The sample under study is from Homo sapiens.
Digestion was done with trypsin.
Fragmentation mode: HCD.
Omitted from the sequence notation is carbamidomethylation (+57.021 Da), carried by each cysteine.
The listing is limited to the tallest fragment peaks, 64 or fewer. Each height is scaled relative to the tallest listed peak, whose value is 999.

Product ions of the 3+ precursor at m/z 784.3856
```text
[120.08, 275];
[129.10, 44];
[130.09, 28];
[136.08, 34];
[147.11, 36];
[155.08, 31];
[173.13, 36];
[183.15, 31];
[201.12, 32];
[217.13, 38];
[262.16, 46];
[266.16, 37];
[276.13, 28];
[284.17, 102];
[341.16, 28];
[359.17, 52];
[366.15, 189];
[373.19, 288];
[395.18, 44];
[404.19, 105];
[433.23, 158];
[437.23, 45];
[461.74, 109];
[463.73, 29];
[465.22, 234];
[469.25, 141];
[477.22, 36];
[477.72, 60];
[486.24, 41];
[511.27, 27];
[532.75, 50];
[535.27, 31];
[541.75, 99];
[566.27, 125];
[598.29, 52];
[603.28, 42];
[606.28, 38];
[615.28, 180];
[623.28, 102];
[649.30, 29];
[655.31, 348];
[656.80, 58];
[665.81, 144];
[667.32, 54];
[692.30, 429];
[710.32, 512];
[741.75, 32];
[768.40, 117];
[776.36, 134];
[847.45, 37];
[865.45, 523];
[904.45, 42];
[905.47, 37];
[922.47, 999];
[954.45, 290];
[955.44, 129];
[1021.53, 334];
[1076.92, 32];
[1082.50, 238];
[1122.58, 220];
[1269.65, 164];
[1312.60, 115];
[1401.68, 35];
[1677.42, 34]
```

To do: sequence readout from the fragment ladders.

The neutral mass of the precursor (m/z 784.3856, 3+) is 2350.135 Da.

From the C-terminus, the y series, with water plus one proton (19.018) as its origin:
y1 147.11: +128.09 = K
y2 284.17: +137.06 = H
y? 469.25: +185.08 = perhaps A + N, or G + Q (order unknown)
y? 598.29: +129.04 = E
y? 655.31: +57.02 = G
y? 768.40: +113.09 = L/I
y? 865.45: +97.05 = P
y? 922.47: +57.02 = G
y? 1021.53: +99.06 = V
y? 1122.58: +101.05 = T
y? 1269.65: +147.07 = F
Last y ion to MH+: 1081.49 = residues not identified by this step

The b ions, taken from the N-terminus, build up from a proton (1.007):
b? 366.15: +365.14 = residues not identified by this step
b? 465.22: +99.07 = V
b? 566.27: +101.05 = T
b? 623.28: +57.01 = G
b? 710.32: +87.04 = S
b? 954.45: +244.13 = perhaps F + P, or L/I + M (order unknown)
b? 1082.50: +128.05 = Q

What the steps support is <gap 365.14>VTGS<gap 244.13>QFTVGPLGE<gap 185.08>HK; they leave the rest open. Each L may be isoleucine.

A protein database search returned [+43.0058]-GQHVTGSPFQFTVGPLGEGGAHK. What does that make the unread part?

The gap of 365.14 is [+43.0058]-GQH, calculated 365.145.
The gap of 244.13 is PF, calculated 244.121.
The gap of 185.08 is GGA, calculated 185.080.
The whole peptide comes to 2350.145 Da, against 2350.135 measured.

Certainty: confident
Explained peaks: 147.11 (y1 +K) | 284.17 (y2 +H) | 469.25 (y5 +GGA) | 598.29 (y6 +E) | 655.31 (y7 +G) | 768.40 (y8 +L) | 865.45 (y9 +P) | 433.23 (y9++) | 922.47 (y10 +G) | 461.74 (y10++) | 1021.53 (y11 +V) | 511.27 (y11++) | 1122.58 (y12 +T) | 1269.65 (y13 +F) | 366.15 (b3 +[+43.0058]-GQH) | 465.22 (b4 +V) | 566.27 (b5 +T) | 623.28 (b6 +G) | 710.32 (b7 +S) | 404.19 (b8++ +P) | 954.45 (b9 +F) | 477.72 (b9++) | 1082.50 (b10 +Q) | 541.75 (b10++) | 615.28 (b11++ +F) | 665.81 (b12++ +T) | 129.10 (y1-H2O) | 130.09 (y1-NH3) | 266.16 (y2-H2O) | 904.45 (y10-H2O) | 692.30 (b7-H2O) | 395.18 (b8-H2O++) | 532.75 (b10-H2O++) | 606.28 (b11-H2O++) | 1312.60 (b12-H2O) | 656.80 (b12-H2O++) | 437.23 (a4) | 155.08 (int(GP)) | 173.13 (int(VT-CO)) | 201.12 (int(VT)) | 276.13 (int(FQ)) | 373.19 (int(PFQ)) | 120.08 (immonium F)